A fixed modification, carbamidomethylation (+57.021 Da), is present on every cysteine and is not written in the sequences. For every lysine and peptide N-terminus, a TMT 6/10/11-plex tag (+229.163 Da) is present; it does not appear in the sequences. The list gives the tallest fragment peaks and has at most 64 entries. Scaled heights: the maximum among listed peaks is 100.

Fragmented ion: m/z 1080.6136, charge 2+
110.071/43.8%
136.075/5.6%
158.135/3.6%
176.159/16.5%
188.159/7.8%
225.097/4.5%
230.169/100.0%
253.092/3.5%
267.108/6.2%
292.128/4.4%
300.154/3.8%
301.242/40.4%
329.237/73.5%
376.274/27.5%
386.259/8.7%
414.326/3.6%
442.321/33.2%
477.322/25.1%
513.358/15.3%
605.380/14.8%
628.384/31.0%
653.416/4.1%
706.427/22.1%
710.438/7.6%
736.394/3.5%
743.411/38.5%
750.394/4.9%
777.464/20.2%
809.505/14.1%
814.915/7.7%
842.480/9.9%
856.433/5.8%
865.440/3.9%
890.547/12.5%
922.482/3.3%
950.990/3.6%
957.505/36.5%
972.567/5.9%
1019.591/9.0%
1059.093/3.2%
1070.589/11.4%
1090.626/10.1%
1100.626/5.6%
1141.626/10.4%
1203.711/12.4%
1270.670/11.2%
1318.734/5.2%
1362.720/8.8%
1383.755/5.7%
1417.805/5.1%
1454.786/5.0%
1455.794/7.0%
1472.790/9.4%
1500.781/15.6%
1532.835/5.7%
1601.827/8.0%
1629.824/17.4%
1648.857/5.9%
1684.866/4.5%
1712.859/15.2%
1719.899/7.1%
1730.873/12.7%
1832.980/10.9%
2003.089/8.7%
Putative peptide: VLADDVDLAELATQTK, 99%
Molecular formula: C89[13C]8H164N20[15N]2O32 | Error: +1.6 ppm | Share of listed intensity explained: 67% | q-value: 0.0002 | Observed mass: 2159.213 Da | Order taken from the database: none
Interpreted peaks: 230.169 (cleaved tag), 329.237 (b1), 301.242 (a1), 743.411 (b5), 957.505 (b7), 442.321 (b2), 628.384 (b4), 376.274 (y1), 477.322 (y2), 706.427 (y4), 777.464 (y5), 513.358 (b3), 605.380 (y3), 890.547 (y6), 1203.711 (y9), 1070.589 (b8), 1270.670 (b10), 1141.626 (b9), 1090.626 (y8), 842.480 (b6), 1019.591 (y7), 1455.794 (b12 13C), 1383.755 (b11), 1532.835 (y12), 1318.734 (y10), 1417.805 (y11), 1454.786 (b12), 300.154 (int(LAD)), 414.326 (a2)

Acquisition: Taxon: Nematostella vectensis. Recorded for this sample: material: decellularized mesoglea (extracellular matrix). Enzyme used for proteolysis: trypsin. The instrument was Q Exactive.